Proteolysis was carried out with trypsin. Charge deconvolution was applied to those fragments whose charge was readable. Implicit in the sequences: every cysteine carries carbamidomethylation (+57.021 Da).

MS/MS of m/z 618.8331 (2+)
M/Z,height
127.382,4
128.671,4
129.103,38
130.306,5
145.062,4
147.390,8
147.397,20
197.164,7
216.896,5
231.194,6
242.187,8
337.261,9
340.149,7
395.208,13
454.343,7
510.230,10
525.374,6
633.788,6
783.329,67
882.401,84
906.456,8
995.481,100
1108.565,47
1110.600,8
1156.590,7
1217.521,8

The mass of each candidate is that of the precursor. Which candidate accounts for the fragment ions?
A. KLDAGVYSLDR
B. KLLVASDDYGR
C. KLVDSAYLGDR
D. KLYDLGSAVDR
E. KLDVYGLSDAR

KLLVASDDYGR, candidate B. Matched fragment ions of the b and y series: 3 for A, 9 for B, 3 for C, 3 for D and 3 for E.

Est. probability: 99%
Fragment matches: 995.481: y9 | 882.401: y8 | 783.329: y7 | 1108.565: y10 | 395.208: y3 | 510.230: y4 | 337.261: b3-H2O | 242.187: b2 | 454.343: b4 | 525.374: b5